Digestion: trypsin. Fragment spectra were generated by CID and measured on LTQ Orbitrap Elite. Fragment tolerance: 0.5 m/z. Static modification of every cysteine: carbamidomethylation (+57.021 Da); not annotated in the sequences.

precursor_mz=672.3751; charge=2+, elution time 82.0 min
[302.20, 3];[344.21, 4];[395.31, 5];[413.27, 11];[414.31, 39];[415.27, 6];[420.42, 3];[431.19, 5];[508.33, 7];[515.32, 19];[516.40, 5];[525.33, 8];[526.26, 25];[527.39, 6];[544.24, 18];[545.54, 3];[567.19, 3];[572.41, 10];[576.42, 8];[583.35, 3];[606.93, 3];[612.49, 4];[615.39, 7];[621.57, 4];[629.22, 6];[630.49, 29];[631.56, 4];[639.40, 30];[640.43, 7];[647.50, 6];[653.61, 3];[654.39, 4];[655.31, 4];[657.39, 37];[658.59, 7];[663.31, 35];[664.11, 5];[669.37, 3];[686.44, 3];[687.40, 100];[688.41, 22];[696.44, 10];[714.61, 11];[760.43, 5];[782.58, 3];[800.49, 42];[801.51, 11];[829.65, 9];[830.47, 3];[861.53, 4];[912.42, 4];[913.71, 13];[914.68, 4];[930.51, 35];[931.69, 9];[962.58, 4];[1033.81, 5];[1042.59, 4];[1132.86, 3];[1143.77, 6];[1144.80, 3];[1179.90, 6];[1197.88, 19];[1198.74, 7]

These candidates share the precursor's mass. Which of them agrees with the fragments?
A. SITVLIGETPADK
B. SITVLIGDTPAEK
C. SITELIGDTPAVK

Best fit: C
Matching the b and y ions to the spectrum gives 9 for A, 9 for B and 19 for C.

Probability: 99%
Identified fragments:
- b3, 302.20
- b4-H2O, 413.27
- y4, 414.31
- y4 isotope, 415.27
- b4, 431.19
- y5, 515.32
- b5-H2O, 526.26
- b5-H2O isotope, 527.39
- b5, 544.24
- y11 2+, 572.41
- y6-H2O, 612.49
- y6, 630.49
- y6 isotope, 631.56
- b6-H2O, 639.40
- b6-H2O isotope, 640.43
- b6, 657.39
- p-H2O 2+, 663.31
- y7-H2O, 669.37
- a7, 686.44
- y7, 687.40
- y7 isotope, 688.41
- b7-H2O, 696.44
- b7, 714.61
- y8-H2O, 782.58
- y8, 800.49
- y8 isotope, 801.51
- b8, 829.65
- b8 isotope, 830.47
- b9-H2O, 912.42
- y9, 913.71
- y9 isotope, 914.68
- b9, 930.51
- b9 isotope, 931.69
- y10, 1042.59
- y11, 1143.77
- y11 isotope, 1144.80
- b12, 1197.88
- b12 isotope, 1198.74